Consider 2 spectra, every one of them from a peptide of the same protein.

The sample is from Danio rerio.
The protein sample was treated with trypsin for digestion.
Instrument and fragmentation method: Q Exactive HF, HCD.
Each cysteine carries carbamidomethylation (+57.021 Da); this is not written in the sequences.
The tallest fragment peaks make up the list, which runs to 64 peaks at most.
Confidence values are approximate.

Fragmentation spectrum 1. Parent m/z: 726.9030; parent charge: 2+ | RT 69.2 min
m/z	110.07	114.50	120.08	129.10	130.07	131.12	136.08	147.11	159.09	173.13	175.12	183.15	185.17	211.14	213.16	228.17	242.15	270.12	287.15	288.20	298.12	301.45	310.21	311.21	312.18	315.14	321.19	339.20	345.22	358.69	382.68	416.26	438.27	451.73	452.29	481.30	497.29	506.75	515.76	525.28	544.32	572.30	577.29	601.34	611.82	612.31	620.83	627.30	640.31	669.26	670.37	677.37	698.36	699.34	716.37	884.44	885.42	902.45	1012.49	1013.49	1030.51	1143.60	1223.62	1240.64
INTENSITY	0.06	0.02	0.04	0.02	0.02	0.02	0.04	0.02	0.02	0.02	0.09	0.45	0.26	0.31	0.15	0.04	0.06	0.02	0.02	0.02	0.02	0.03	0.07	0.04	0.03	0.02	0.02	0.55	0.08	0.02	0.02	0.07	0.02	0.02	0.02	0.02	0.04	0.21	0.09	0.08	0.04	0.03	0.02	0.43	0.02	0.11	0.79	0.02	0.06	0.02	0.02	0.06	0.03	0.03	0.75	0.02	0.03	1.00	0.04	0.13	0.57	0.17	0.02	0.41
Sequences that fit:
* VLPLQWN(deam)GQAGLR: 0.99
Interpreted peaks: 159.09 is immonium W, 175.12 is y1, 183.15 is int(LP-CO), 185.17 is a2, 211.14 is int(LP), 213.16 is b2, 242.15 is int(LQ), 287.15 is int(QW-CO), 288.20 is y2, 310.21 is b3, 315.14 is int(QW), 339.20 is int(PLQ), 345.22 is y3, 358.69 is y7^2+, 416.26 is y4, 451.73 is y8^2+, 452.29 is int(LPLQ), 515.76 is y9^2+, 525.28 is int(PLQW), 544.32 is y5, 572.30 is y10^2+, 601.34 is y6, 612.31 is y11-NH3^2+, 620.83 is y11^2+, 640.31 is int(PLQWN(deam)), 677.37 is y12^2+, 699.34 is y7-NH3, 716.37 is y7, 885.42 is y8-NH3, 902.45 is y8, 1013.49 is y9-NH3, 1030.51 is y9, 1143.60 is y10, 1223.62 is y11-NH3, 1240.64 is y11

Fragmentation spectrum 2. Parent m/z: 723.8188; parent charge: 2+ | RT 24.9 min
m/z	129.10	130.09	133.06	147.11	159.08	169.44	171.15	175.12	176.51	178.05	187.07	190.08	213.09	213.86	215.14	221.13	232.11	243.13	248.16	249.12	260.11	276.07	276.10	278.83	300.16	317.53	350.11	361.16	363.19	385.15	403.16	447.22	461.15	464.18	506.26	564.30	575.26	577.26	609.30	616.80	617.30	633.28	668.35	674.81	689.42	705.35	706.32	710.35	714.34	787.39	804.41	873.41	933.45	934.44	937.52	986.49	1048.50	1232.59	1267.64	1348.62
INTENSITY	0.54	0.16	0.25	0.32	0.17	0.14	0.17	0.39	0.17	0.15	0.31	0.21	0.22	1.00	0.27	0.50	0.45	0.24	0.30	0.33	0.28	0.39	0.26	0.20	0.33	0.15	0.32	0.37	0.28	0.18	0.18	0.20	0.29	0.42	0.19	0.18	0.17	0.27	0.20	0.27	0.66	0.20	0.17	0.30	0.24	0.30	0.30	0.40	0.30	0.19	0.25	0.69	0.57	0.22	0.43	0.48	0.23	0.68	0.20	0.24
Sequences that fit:
* DCGQIYTGNYAGK: 0.99
Interpreted peaks: 129.10 is y1-H2O, 130.09 is y1-NH3, 147.11 is y1, 276.07 is b2, 461.15 is b4, 609.30 is y6, 710.35 is y7, 873.41 is y8, 986.49 is y9

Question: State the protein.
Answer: C-type mannose receptor 2 isoform X1 (LOC100537272, A0AC58IBQ2).